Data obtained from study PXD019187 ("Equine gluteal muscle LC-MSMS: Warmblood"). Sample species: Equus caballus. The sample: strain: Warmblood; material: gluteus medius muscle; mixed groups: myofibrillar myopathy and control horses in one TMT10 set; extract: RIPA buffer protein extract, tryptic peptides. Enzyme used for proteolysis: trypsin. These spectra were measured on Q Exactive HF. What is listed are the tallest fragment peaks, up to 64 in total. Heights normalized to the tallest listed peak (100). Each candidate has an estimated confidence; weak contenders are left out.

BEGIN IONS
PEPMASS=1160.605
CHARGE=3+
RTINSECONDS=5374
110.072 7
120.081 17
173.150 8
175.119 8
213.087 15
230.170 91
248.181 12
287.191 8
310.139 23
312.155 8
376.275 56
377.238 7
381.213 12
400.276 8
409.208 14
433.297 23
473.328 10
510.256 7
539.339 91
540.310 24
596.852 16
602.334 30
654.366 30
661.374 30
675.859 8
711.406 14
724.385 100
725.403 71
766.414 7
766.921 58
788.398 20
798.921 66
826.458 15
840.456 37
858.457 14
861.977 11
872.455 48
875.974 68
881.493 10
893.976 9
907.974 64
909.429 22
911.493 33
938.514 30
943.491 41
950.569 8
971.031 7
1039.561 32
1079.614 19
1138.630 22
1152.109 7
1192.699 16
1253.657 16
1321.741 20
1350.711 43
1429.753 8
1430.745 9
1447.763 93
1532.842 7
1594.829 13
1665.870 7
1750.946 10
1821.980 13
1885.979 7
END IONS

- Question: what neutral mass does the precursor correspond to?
  The value is 3478.793 Da, the product of (m/z − 1.00728) and 3.

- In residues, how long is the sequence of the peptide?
  The peptide is 24 residues long.

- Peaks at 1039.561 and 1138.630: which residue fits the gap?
  The difference is 99.069, which corresponds to valine (V), residue mass 99.068.

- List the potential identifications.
  #1 (tmt)-FSK(tmt)EEIEQM(ox)FAAFPPDVTGNLDYK(tmt)	0.99

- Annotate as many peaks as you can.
  - immonium F, 120.081
- internal PD, 213.087
- whole tag, 230.170
- internal PPD, 310.139
- internal PDV, 312.155
- y1, 376.275
- b1, 377.238
- internal PPDV, 409.208
- internal PPDVT, 510.256
- y2, 539.339
- b5++, 540.310
- b6++, 596.852
- y3, 654.366
- b7++, 661.374
- y10++, 675.859
- y11++, 724.385
- b8++, 725.403
- b9++, 798.921
- b10++, 872.455
- y5, 881.493
- b11++, 907.974
- y6, 938.514
- b12++, 943.491
- b4, 950.569
- y7, 1039.561
- b5, 1079.614
- y8, 1138.630
- b6, 1192.699
- y9, 1253.657
- b7, 1321.741
- y10, 1350.711
- y11-H2O, 1429.753
- y11-NH3, 1430.745
- y11, 1447.763
- b9-CH4SO, 1532.842
- y12, 1594.829
- y13, 1665.870
- b11-CH4SO, 1750.946
- b12-CH4SO, 1821.980
- b12, 1885.979

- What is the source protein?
  Myosin light chain 2 (MYL2, A0A3Q2HCS5), residues 115 to 138.